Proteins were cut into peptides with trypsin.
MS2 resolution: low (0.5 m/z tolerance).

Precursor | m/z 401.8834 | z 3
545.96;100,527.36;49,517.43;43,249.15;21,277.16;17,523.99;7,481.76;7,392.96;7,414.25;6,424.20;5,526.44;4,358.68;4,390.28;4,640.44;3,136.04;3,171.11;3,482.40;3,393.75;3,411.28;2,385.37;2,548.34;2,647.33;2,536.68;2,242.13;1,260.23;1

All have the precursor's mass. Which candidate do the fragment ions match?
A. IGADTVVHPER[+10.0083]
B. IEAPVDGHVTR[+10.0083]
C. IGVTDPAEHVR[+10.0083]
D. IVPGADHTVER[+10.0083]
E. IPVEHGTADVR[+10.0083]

A = IGADTVVHPER[+10.0083]. b and y ions matched in the spectrum: 9 for A, 3 for B, 3 for C, 1 for D and 1 for E.

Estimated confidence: 0.99
Fragment annotation: 411.28 = y3, 548.34 = y4, 647.33 = y5, 249.15 = y6^3, 424.20 = y7^2, 481.76 = y8^2, 517.43 = y9^2, 545.96 = y10^2, 171.11 = b2, 242.13 = b3, 277.16 = y7-H2O^3